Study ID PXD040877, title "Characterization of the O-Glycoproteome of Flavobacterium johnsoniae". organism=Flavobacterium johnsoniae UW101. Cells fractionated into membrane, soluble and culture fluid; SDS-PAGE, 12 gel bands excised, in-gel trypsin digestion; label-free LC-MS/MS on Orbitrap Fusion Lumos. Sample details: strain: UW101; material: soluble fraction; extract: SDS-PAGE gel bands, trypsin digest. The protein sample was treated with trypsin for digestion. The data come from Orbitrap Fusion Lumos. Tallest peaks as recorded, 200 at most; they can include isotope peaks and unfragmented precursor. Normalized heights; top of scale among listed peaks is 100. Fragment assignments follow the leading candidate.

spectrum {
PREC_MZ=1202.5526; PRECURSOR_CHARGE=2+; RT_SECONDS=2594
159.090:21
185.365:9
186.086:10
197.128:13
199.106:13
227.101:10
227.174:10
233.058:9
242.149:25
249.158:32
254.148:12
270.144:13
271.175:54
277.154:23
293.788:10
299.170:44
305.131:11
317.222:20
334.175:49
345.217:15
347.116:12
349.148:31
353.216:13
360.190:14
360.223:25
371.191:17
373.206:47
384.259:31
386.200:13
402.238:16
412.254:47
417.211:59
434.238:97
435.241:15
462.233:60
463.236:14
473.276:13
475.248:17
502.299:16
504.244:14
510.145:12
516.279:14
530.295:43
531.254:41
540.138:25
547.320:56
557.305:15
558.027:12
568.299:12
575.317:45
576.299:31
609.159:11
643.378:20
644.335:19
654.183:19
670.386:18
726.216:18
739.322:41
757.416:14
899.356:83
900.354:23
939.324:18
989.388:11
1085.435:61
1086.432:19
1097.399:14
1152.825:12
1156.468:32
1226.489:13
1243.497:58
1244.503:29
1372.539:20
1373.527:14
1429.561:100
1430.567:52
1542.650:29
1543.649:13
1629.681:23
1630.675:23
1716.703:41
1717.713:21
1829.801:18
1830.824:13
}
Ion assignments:
- y(3)+ +NVK, 360.22
- y(4)+ +D, 475.25
- y(5)+ +T, 576.30
- y(6)+ +M[Dioxidation], 739.32
- y(7)+ +C[Carbamidomethyl], 899.36
- y(8)+ +W, 1085.44
- y(9)+ +A, 1156.47
- y(10)+ +S, 1243.50
- y(11)+ +E, 1372.54
- y(12)+ +G, 1429.56
- y(13)+ +I, 1542.65
- y(14)+ +S, 1629.68
- y(15)+ +S, 1716.70
- y(16)+ +L, 1829.80
- b(2)+ +IY, 277.15
- b(3)+ +G, 334.18
- b(5)+ +AG, 462.23
- b(6)+ +L, 575.32
- b(6)-H2O+, 557.31
- b(7)-H2O+, 670.39
- b(8)-H2O+, 757.42
- a(2)+, 249.16
- a(5)+, 434.24
- a(6)+, 547.32
- int. GAG, 186.09
- int. LL, 227.17
- int. AGL, 242.15
- int. GAGL, 299.17
- int. WC[Carbamidomethyl], 347.12
- int. YGAG, 349.15
- int. WC[Carbamidomethyl]M[Dioxidation], 510.15
- int. C[Carbamidomethyl]M[Dioxidation]TD, 540.14
- Imm-W, 159.09
- a(5)+ isotope, 435.24
- b(5)+ isotope, 463.24
- y(7)+ isotope, 900.35
- y(8)+ isotope, 1086.43
- y(10)+ isotope, 1244.50
- y(12)+ isotope, 1430.57
- y(13)+ isotope, 1543.65
- y(14)+ isotope, 1630.68
- y(15)+ isotope, 1717.71
Best candidate: IYGAGLLSSIGESAWC[Carbamidomethyl]M[Dioxidation]TDNVK (90%)
Mods: carbamidomethylation on C16 and dioxidation on M17; Formula: C103H162N26O36S2; Monoisotopic mass: 2403.1086 Da; Share of listed intensity explained: 64%; Bond coverage: 17 of 21; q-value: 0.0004; Organism: Flavobacterium johnsoniae; Measured neutral mass: 2403.091 Da